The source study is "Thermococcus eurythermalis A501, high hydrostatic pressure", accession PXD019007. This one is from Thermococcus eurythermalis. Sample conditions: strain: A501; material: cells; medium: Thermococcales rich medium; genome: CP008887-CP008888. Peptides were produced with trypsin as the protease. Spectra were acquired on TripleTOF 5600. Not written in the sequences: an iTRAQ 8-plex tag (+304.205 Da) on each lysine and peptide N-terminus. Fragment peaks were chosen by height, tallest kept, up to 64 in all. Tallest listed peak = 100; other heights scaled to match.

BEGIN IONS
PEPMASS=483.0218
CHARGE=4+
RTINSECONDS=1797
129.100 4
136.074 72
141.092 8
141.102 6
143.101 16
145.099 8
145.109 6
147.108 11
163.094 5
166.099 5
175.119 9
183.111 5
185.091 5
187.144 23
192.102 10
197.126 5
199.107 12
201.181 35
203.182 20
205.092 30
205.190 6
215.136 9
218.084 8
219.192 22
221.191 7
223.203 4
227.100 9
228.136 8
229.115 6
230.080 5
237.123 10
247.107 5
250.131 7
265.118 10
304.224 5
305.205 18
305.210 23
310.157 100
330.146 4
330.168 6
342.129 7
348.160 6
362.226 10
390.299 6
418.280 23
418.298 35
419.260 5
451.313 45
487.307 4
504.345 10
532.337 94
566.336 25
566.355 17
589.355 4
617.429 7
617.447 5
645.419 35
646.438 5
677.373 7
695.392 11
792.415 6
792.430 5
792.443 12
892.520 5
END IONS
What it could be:
1. LNIYTIDPEDK [99%]
Modified residues: only the fixed ones
Molecular formula: C73[13C]14H141N19[15N]2O27
Theoretical neutral mass: 1928.0716 Da
Error: -7.0 ppm
Share of listed intensity explained: 41%
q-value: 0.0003
From protein: site-specific DNA-methyltransferase (adenine-specific) (TEU_02250, A0A097QS01)
Residues: 145-155
Species: Thermococcus eurythermalis
Fragment ions:
451.313,y1+
566.336,y2+
695.392,y3+
792.443,y4+
418.298,b1+
532.337,b2+
645.419,b3+
677.373,y3-H2O+
892.520,b5-NH3+
390.299,a1+
504.345,a2+
617.429,a3+
342.129,int(DPE)
136.074,imm Y
305.210,intact tag